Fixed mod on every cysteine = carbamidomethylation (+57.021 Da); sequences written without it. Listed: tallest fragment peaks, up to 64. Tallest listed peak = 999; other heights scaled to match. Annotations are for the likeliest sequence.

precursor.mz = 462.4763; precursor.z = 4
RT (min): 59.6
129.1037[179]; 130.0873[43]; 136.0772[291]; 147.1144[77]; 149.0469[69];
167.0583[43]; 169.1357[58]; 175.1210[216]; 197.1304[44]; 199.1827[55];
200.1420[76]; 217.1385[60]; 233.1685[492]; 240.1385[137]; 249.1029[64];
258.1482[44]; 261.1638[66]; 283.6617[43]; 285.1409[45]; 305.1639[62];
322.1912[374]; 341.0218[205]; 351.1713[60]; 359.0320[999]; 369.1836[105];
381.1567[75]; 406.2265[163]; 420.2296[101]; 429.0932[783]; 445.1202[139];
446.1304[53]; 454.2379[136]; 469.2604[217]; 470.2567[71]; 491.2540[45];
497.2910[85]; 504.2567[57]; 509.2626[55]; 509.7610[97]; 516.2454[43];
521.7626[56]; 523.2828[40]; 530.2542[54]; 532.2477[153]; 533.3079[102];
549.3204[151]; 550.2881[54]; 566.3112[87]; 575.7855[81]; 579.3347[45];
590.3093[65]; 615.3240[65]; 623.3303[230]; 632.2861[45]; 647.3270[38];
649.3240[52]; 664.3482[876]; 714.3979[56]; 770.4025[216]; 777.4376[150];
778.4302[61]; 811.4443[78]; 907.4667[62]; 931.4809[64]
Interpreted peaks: 175.1210 -> y1, 322.1912 -> y2, 469.2604 -> y3, 566.3112 -> y4, 283.6617 -> y4^2+, 623.3303 -> y5, 770.4025 -> y6, 907.4667 -> y7, 454.2379 -> y7^2+, 575.7855 -> y9^2+, 649.3240 -> y10^2+, 258.1482 -> b2, 305.1639 -> y2-NH3, 240.1385 -> b2-H2O, 369.1836 -> b3-H2O, 532.2477 -> b4-H2O, 632.2861 -> b10-H2O^2+, 381.1567 -> int(DQH), 136.0772 -> immonium Y
Top hit: EKEYFDQHFGPFFR
Confidence: firm
Modifications: none | Calculated mass: 1845.8475 Da | Share of listed intensity explained: 29% | Bond coverage: 10 of 13 | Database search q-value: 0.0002 | Taxon: Homo sapiens | Termini: one end was not made by the enzyme

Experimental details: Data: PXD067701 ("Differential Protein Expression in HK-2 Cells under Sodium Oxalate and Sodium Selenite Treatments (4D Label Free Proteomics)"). organism=Homo sapiens. Experimental condition: strain: HK-2; material: cells. Proteins were digested with trypsin. Fragmentation was carried out by HCD, with Q Exactive as the instrument.